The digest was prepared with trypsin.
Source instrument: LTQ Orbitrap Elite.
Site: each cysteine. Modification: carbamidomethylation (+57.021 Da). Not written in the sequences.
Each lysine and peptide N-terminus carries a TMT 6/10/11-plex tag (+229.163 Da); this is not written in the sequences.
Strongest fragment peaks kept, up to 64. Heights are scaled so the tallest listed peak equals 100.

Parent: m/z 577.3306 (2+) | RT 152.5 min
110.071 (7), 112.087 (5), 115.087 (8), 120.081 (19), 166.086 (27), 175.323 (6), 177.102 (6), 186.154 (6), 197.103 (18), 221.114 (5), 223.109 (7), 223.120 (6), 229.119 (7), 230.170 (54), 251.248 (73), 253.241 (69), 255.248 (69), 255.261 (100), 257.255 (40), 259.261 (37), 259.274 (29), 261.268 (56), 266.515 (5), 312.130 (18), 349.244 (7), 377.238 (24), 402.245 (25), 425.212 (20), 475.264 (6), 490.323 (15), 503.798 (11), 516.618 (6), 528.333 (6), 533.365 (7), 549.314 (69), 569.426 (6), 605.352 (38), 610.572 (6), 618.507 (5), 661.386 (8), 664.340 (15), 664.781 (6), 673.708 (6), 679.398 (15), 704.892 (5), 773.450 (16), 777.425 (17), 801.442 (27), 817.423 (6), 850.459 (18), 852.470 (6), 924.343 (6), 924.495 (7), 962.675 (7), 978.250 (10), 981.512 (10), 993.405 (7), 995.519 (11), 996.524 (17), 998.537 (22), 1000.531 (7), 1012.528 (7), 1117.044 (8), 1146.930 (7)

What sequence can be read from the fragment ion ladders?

With a charge of 2+, the precursor at m/z 577.3306 amounts to 1152.647 Da as a neutral molecule.

Start at 19.018 (water plus a proton) and follow the y series from the C-terminus:
y1 166.086: +147.068 = F
y2 223.109: +57.023 = G
y 549.314: +326.205 = a gap (residues unknown)
y 664.340: +115.026 = D
y 777.425: +113.085 = L/I
Delta mass, final y ion to intact peptide (MH+): 376.23 = F with the terminal +229.16

b series, N-terminal residue first, counted from a proton (1.007):
b1 377.238: +376.231 = F with the terminal +229.16
b2 490.323: +113.085 = L/I
b3 605.352: +115.029 = D

Partial sequence: FLD{326.205}GF. L = Leu or Ile.

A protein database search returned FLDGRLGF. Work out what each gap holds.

The gap of 326.205 is GRL, calculated 326.207.
Its calculated mass is 1152.649 Da, and the precursor gives 1152.647.

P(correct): 98%
Peak assignments:
- 112.087: imm. R-NH3
- 120.081: imm. F
- 166.086: y1
- 223.109: y2
- 230.170: cleaved tag
- 349.244: a1
- 377.238: b1
- 475.264: y4-NH3
- 490.323: b2
- 549.314: y5
- 605.352: b3
- 664.340: y6
- 777.425: y7
- 801.442: b5-NH3